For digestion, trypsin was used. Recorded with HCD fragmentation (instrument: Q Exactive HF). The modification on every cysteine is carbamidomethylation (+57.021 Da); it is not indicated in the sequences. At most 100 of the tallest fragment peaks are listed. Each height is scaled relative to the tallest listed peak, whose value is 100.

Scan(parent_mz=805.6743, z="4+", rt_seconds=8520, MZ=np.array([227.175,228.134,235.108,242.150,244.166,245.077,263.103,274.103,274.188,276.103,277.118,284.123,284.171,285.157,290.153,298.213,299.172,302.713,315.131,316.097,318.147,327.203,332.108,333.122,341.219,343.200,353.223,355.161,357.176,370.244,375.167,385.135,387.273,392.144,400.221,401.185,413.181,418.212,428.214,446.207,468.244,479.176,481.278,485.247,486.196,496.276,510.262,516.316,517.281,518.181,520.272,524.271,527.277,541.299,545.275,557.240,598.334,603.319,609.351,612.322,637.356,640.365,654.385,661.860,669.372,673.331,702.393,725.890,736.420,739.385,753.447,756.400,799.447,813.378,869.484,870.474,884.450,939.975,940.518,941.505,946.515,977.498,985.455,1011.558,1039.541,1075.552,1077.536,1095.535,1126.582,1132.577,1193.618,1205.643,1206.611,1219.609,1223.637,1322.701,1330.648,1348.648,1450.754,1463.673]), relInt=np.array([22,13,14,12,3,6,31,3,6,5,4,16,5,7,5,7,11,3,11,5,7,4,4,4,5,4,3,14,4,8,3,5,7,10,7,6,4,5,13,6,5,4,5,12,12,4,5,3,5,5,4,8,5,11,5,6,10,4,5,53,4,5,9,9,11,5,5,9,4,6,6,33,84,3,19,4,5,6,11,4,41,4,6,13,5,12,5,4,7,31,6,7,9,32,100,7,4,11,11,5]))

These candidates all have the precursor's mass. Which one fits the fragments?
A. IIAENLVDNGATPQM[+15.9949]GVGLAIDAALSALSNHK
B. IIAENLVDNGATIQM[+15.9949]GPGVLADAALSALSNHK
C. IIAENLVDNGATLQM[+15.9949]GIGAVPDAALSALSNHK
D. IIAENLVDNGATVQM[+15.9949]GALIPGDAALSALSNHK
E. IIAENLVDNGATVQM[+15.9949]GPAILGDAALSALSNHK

IIAENLVDNGATLQM[+15.9949]GIGAVPDAALSALSNHK, listed as C.

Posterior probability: 99%
Fragment matches:
* 227.175 = b2
* 228.134 = internal-NL
* 242.150 = internal-LQ
* 276.103 = internal-QM[+15.9949]
* 284.123 = internal-PDA
* 284.171 = y2
* 298.213 = b3
* 299.172 = internal-GIGA
* 315.131 = internal-AEN
* 318.147 = internal-M[+15.9949]GI
* 327.203 = internal-NLV
* 333.122 = internal-QM[+15.9949]G
* 341.219 = internal-IGAV
* 343.200 = internal-TLQ
* 355.161 = internal-PDAA
* 357.176 = internal-ENL
* 375.167 = internal-M[+15.9949]GIG
* 428.214 = internal-IAEN
* 446.207 = internal-LQM[+15.9949]G
* 468.244 = internal-PDAAL
* 485.247 = y4
* 524.271 = b5-NH3
* 541.299 = b5
* 598.334 = y5
* 603.319 = y12-H2O++
* 612.322 = y12++
* 637.356 = b6-NH3
* 654.385 = b6
* 661.860 = y13++
* 669.372 = y6
* 725.890 = y15++
* 736.420 = b7-NH3
* 739.385 = y7-NH3
* 753.447 = b7
* 756.400 = y7
* 869.484 = y8
* 884.450 = y18++
* 939.975 = y19-NH3++
* 940.518 = y9
* 1011.558 = y10
* 1039.541 = b10
* 1126.582 = y11
* 1193.618 = b12-H2O
* 1205.643 = y12-H2O
* 1206.611 = y12-NH3
* 1223.637 = y12
* 1322.701 = y13
* 1450.754 = y15